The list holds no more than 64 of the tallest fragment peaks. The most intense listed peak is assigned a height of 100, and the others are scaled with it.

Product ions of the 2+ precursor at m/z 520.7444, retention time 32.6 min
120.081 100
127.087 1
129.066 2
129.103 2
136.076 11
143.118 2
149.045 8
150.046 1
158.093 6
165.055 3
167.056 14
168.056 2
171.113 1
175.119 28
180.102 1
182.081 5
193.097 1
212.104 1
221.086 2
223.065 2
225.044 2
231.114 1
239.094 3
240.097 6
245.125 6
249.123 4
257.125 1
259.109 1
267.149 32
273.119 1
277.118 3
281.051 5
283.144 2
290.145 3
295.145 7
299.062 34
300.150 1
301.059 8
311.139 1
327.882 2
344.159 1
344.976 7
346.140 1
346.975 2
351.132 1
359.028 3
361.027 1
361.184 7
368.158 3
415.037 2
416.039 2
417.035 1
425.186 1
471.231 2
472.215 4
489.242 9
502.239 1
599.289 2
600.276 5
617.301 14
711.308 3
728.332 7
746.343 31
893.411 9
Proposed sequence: FFEQQADR - 99%
Molecular formula: C46H65N13O15; Intensity explained: 65%; Backbone bonds with an ion: 7 of 7; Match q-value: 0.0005; Protein: isoleucine--tRNA ligase (PTSG_12343, F2UBS1); Organism: Salpingoeca rosetta; Precursor neutral mass: 1039.474 Da
Assignments: 120.081 [imm. F], 267.149 [a2], 746.343 [y6], 175.119 [y1], 617.301 [y5], 893.411 [y7], 489.242 [y4], 295.145 [b2], 728.332 [y6-H2O], 361.184 [y3], 158.093 [y1-NH3], 245.125 [y4 2+], 600.276 [y5-NH3], 249.123 [internal-FE-CO], 472.215 [y4-NH3], 277.118 [internal-FE], 290.145 [y2], 599.289 [y5-H2O], 471.231 [y4-H2O], 300.150 [y5-H2O 2+], 273.119 [y2-NH3], 344.159 [y3-NH3], 259.109 [internal-FE-H2O], 257.125 [internal-QQ]

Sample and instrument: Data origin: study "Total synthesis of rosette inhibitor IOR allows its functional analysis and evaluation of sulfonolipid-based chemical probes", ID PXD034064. The study examines the function and protein binding partners of the bacterial sulfonolipid IOR-1A, an inhibitor of rosette formation in the choanoflagellate Salpingoeca rosetta. Synthetic photoaffinity IOR probes were applied to live cells or lysates of S. rosetta and of the bacteria Algoriphagus machipongonensis and Echinicola pacifica. After UV crosslinking, probe-bound proteins were enriched and identified by chemical proteomics. Photoaffinity probe (7.5 µM) labelling with UV crosslinking, then click chemistry to biotin-TAMRA. Streptavidin enrichment with on-bead trypsin/Lys-C digestion, or in-gel digestion. Nano-LC on a 50 cm C18 column, DDA on Q Exactive Plus/HF. Cleavage enzyme: trypsin.